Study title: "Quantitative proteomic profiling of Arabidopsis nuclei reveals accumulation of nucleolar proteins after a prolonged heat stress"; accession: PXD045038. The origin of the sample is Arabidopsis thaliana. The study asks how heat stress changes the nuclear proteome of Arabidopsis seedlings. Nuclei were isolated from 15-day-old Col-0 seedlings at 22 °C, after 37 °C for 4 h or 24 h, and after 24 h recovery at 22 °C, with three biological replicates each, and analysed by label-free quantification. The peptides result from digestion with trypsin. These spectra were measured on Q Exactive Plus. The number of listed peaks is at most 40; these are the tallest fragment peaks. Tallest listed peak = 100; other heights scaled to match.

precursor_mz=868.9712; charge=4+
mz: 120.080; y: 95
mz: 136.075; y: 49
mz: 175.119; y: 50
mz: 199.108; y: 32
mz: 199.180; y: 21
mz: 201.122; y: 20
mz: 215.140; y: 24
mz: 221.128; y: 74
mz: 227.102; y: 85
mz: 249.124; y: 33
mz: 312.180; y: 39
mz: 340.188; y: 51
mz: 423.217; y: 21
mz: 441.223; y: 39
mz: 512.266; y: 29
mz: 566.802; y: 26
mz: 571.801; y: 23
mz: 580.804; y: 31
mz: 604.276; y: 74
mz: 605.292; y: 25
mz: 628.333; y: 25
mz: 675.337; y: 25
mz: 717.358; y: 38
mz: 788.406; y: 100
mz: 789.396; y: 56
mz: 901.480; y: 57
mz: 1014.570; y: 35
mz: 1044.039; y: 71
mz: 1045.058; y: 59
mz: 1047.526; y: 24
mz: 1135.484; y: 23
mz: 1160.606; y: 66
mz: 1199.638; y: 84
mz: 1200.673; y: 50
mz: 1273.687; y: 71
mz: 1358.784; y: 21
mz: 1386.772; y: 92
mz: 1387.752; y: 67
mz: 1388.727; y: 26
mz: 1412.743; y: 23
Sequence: TFSGNRPSLSLLLPELTAYNVGQLLAIYEHR
Confidence: 0.99
Other candidates: -
PTMs: none; Molecular formula: C158H250N42O46; Precursor mass error: +1.2 ppm; Bonds covered: 15 of 30; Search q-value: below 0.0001; Observed mass: 3471.856 Da; Order taken from the database: T1-F2, S3-S10, P14-Y19, N20-V21, G22-Q23
Ion assignments: 120.08 imm. F | 136.08 imm. Y | 175.12 y1 | 199.11 internal PE-CO | 201.12 internal SL | 215.14 internal LT | 221.13 a2 | 227.10 internal PE | 249.12 b2 | 312.18 y2 | 340.19 internal LPE | 423.22 y3-H2O | 441.22 y3 | 571.80 b11-H2O++ | 580.80 b11++ | 604.28 y4 | 628.33 b12-H2O++ | 675.34 internal PELTAY | 717.36 y5 | 788.41 y6 | 901.48 y7 | 1014.57 y8 | 1044.04 y18++ | 1047.53 b10 | 1160.61 b11 | 1199.64 y10 | 1273.69 b12 | 1358.78 a13 | 1386.77 b13 | 1412.74 y12